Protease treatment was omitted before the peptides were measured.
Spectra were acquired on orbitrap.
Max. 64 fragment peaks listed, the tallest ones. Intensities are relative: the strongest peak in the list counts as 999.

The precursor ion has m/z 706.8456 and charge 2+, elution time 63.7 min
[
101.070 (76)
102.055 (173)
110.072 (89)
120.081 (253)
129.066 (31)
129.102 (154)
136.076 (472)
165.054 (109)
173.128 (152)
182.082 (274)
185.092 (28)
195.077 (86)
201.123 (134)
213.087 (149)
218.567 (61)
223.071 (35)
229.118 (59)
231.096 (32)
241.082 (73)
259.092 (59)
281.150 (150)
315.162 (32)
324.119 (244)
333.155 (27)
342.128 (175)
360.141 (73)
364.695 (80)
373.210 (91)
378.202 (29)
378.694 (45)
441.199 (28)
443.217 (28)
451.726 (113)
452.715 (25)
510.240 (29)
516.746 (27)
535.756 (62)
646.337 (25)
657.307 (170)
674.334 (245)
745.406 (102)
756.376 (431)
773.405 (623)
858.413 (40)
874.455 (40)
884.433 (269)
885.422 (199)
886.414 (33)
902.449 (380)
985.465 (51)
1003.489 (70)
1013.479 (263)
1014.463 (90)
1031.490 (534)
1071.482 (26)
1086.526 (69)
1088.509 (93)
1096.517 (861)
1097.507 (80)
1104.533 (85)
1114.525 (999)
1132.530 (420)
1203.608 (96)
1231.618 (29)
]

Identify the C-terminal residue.
Tyrosine [Y].

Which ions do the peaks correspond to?
182.08 = y1, 281.15 = y2, 886.41 = y7, 674.33 = b5, 773.41 = b6, 902.45 = b7, 451.73 = b7^2, 1031.49 = b8, 1132.53 = b9, 1231.62 = b10, 510.24 = b4-NH3, 657.31 = b5-NH3, 756.38 = b6-NH3, 378.20 = b6-H2O^2, 378.69 = b6-NH3^2, 884.43 = b7-H2O, 885.42 = b7-NH3, 443.22 = b7-NH3^2, 1013.48 = b8-H2O, 1014.46 = b8-NH3, 1114.53 = b9-H2O, 101.07 = a1, 745.41 = a6, 874.46 = a7, 1003.49 = a8, 1203.61 = a10, 173.13 = internal TV-CO, 201.12 = internal TV, 213.09 = internal ET-H2O, 229.12 = internal VE, 231.10 = internal ET, 241.08 = internal EE-H2O, 259.09 = internal EE, 342.13 = internal EET-H2O, 360.14 = internal EET, 102.06 = imm. E, 120.08 = imm. F, 136.08 = imm. Y

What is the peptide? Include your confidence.
- QQRNFVEETVY (99%)